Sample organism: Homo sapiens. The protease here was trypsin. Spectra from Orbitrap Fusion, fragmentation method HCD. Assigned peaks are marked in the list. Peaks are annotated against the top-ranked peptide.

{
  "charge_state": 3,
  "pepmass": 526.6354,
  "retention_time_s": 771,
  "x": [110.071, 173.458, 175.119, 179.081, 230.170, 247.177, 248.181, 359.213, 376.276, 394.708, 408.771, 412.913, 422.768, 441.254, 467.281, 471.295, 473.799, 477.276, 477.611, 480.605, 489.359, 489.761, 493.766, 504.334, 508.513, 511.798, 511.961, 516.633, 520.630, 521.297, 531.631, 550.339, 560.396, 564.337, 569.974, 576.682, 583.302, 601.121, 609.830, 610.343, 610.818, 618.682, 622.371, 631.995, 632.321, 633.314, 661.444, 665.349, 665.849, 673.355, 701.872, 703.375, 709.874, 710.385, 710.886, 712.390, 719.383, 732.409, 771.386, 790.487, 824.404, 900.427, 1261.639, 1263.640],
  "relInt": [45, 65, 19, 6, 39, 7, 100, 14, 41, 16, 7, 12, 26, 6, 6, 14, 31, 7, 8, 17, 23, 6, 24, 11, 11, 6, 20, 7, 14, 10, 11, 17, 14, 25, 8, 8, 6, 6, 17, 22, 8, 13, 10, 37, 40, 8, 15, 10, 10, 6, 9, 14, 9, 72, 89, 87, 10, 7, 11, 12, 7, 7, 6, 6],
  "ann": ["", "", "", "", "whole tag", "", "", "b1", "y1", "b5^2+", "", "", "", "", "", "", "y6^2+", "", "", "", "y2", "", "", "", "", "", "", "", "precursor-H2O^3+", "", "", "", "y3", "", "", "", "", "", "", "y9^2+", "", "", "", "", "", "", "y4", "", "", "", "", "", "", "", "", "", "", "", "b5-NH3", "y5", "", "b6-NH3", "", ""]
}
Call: [TMT6plex]-EASDRETAIK[TMT6plex]
Confidence in the match: 99%
Modifications: a TMT 6/10/11-plex tag on the N-terminus and a TMT 6/10/11-plex tag on K10
Precursor mass error: +1.1 ppm
Explained intensity: 21%
Protein match: DEP domain-containing mTOR-interacting protein (DEPTOR, Q8TB45)
Location: 78-87
Taxon: Homo sapiens
Neutral mass: 1576.884 Da